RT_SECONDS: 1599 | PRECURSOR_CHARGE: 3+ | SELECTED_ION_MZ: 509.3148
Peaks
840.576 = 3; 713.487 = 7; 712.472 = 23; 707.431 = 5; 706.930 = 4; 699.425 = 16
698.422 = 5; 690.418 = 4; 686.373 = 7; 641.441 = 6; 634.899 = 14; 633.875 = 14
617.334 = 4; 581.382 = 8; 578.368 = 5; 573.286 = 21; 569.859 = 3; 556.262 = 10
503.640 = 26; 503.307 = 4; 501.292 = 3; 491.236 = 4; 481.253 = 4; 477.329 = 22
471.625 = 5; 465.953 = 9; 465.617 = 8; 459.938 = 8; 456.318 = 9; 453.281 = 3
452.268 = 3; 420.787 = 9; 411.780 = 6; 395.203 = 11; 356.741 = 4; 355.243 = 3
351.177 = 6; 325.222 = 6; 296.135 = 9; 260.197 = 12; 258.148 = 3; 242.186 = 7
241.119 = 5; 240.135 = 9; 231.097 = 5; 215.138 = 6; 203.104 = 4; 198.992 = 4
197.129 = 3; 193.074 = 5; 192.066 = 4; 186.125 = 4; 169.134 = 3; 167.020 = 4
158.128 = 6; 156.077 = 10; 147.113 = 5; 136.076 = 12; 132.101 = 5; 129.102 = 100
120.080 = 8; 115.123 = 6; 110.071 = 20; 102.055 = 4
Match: KELSDLKAGKPVKI, probability 0.99
PTMs: none
Elemental formula: C69H124N18O20
Theoretical neutral mass: 1524.9239 Da
Error: -0.9 ppm
Cleavages seen: 10 of 13
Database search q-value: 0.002
Observed mass: 1524.923 Da
Identified fragments:
* 503.640 = parent-NH3^3+
* 712.472 = y7
* 477.329 = y9^2+
* 573.286 = b5
* 699.425 = y13^2+
* 633.875 = b12^2+
* 634.899 = y12^2+
* 260.197 = y2
* 556.262 = b5-NH3
* 456.318 = y4
* 420.787 = y8^2+
* 240.135 = b2-H2O
* 686.373 = b6
* 242.186 = y2-H2O
* 325.222 = internal KPV
* 158.128 = internal GK-CO
* 641.441 = y6
* 132.101 = y1
* 578.368 = y11^2+
* 241.119 = b2-NH3
* 102.055 = immonium E
* 503.307 = parent-H2O^3+
* 186.125 = internal GK
* 356.741 = y7^2+
* 690.418 = y13-H2O^2+
* 840.576 = y8
* 169.134 = internal PV-CO
* 258.148 = b2
* 197.129 = internal PV

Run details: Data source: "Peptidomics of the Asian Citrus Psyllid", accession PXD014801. The sample derives from Diaphorina citri. Undigested sample; no protease applied. The peptides were measured on Orbitrap Fusion Lumos.